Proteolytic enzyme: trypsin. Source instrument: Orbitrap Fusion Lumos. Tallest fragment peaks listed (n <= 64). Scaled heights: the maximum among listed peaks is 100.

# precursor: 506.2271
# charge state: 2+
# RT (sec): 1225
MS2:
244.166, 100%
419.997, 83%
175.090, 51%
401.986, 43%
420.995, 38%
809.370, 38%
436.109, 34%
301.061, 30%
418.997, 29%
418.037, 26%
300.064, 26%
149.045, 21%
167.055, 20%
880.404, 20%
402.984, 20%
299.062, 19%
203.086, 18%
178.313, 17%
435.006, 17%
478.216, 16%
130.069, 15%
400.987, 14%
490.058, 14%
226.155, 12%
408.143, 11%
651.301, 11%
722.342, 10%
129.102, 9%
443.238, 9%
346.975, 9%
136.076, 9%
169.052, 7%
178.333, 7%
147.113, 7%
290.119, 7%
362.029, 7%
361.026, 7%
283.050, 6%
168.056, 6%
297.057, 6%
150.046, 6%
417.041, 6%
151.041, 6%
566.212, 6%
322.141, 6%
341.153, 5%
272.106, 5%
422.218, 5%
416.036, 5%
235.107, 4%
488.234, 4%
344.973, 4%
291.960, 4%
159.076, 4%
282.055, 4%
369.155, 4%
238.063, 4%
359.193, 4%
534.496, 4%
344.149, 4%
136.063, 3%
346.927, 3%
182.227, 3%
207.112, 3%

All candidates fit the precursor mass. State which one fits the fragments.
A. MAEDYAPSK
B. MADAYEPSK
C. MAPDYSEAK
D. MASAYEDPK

D, namely MASAYEDPK.

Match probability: 99%
Peak labels:
m/z 129.10: y1-H2O
m/z 136.08: immonium Y
m/z 147.11: y1
m/z 175.09: a2
m/z 203.09: b2
m/z 226.16: y2-H2O
m/z 244.17: y2
m/z 272.11: b3-H2O
m/z 290.12: b3
m/z 322.14: SAY internal
m/z 359.19: y3
m/z 408.14: YED internal
m/z 488.23: y4
m/z 651.30: y5
m/z 722.34: y6
m/z 809.37: y7
m/z 880.40: y8